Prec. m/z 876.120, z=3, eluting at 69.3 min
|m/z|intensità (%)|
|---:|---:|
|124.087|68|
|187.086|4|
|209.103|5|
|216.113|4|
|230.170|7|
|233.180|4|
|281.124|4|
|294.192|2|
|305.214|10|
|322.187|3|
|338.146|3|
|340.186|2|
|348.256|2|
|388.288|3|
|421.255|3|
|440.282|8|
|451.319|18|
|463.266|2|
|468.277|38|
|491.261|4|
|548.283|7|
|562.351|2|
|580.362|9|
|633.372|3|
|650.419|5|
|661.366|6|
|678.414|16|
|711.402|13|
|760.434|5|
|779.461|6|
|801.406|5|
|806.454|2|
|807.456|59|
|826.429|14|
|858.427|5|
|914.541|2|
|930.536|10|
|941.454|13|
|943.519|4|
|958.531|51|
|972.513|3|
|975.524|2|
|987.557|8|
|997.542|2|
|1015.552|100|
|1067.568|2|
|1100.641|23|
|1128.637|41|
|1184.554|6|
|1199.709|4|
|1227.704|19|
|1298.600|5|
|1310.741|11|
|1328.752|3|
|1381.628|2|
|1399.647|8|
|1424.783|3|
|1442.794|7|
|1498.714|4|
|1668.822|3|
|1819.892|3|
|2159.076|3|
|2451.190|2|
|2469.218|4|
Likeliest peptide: [TMTpro]-YPIEHGIITNWD[Carbamidomethyl]DMEK[TMTpro]
Probability: 0.25
Observed mass: 2625.338 Da
Labelled peaks:
m/z 305.214: intact tag
m/z 340.186: internal-PIE
m/z 421.255: internal-HGII
m/z 440.282: a1
m/z 451.319: y1
m/z 468.277: b1
m/z 562.351: y2-H2O
m/z 580.362: y2
m/z 650.419: a3
m/z 678.414: b3
m/z 711.402: y3
m/z 779.461: a4
m/z 807.456: b4
m/z 826.429: y4
m/z 1184.554: y6
m/z 1199.709: a8
m/z 1227.704: b8
m/z 1298.600: y7
m/z 1310.741: b9-H2O
m/z 1328.752: b9
m/z 1381.628: y8-H2O
m/z 1399.647: y8
m/z 1424.783: b10-H2O
m/z 1442.794: b10
m/z 1819.892: y12
m/z 2159.076: y15

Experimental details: The biological source of the sample is Rattus norvegicus. Experimental condition: material: hippocampus; time: aged (70 weeks old at start); tmt mix: ethanol gavage and water gavage rats; fraction: 23. The protease used was trypsin. Mass spectrometer: Q Exactive HF.